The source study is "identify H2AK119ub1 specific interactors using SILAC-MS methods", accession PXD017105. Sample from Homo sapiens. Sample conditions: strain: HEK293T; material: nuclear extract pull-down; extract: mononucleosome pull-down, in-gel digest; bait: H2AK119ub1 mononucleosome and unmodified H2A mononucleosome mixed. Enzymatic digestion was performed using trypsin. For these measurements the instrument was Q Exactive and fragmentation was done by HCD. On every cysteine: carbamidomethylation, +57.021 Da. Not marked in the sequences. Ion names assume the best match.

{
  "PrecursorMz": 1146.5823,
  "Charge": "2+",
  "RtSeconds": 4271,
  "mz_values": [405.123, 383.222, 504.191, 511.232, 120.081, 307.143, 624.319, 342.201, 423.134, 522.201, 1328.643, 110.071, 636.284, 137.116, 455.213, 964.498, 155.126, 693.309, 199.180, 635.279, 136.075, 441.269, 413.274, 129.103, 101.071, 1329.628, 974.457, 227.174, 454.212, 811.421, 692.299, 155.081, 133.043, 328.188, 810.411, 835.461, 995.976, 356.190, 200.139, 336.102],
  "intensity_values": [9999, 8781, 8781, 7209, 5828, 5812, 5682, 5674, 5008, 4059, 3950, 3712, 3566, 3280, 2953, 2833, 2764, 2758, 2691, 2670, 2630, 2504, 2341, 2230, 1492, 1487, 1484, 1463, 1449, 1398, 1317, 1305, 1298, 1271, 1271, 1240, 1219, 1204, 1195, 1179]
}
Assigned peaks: [(110.07, "imm. H"), (120.08, "imm. F"), (133.04, "imm. C(cam)"), (137.12, "y(1)-H2O"), (155.13, "y(1)"), (199.18, "a(2)"), (227.17, "b(2)"), (342.20, "b(3)"), (383.22, "y(3)"), (413.27, "a(4)"), (441.27, "b(4)"), (835.46, "b(8)"), (964.50, "b(9)"), (974.46, "y(8)"), (1328.64, "y(12)")]
Proposed sequence: LLDVLSGHEGPISGLCFNPMK(+8.01)
Match confidence: good
Modifications: a heavy SILAC label on K21 | Monoisotopic mass: 2291.1534 Da | Backbone bonds with an ion: 8 of 20 | Taxon: Homo sapiens | Order not shown by the fragments: L5-H8, G10-S13, G14-N18, P19-M20